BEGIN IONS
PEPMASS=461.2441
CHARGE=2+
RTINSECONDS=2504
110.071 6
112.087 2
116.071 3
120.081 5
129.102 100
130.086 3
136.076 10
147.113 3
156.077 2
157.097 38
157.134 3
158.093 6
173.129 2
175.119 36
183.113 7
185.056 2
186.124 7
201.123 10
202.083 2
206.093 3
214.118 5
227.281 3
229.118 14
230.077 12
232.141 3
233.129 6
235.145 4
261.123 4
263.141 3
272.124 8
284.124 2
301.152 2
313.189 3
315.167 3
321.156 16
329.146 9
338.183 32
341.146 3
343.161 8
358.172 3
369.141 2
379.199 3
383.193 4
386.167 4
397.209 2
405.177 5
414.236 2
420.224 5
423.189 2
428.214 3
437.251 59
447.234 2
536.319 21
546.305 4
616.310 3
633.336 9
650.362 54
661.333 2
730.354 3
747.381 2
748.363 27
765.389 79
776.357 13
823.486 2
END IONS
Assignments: imm R-NH3 at 112.087 | a1 at 129.102 | imm Y at 136.076 | b1 at 157.097 | y1-NH3 at 158.093 | y1 at 175.119 | NV-CO internal at 186.124 | DN-CO internal at 202.083 | NV internal at 214.118 | DN internal at 230.077 | VY-CO internal at 235.145 | VY internal at 263.141 | b2 at 272.124 | NVV internal at 313.189 | y2-NH3 at 321.156 | DNV internal at 329.146 | y2 at 338.183 | a3 at 358.172 | b3-NH3 at 369.141 | b3 at 386.167 | y3-NH3 at 420.224 | DNVV internal at 428.214 | y3 at 437.251 | y4 at 536.319 | y5-NH3 at 633.336 | y5 at 650.362 | y6-NH3 at 748.363 | y6 at 765.389
Assignment: [+43.0058]-LDNVVYR, probable
PTMs: carbamylation on the N-terminus | Calculated monoisotopic mass: 920.4716 Da | Intensity explained: 80% | Backbone bonds with an ion: 6 of 6 | Neutral mass: 920.474 Da

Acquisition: Digestion protease: trypsin. Fragmentation = HCD.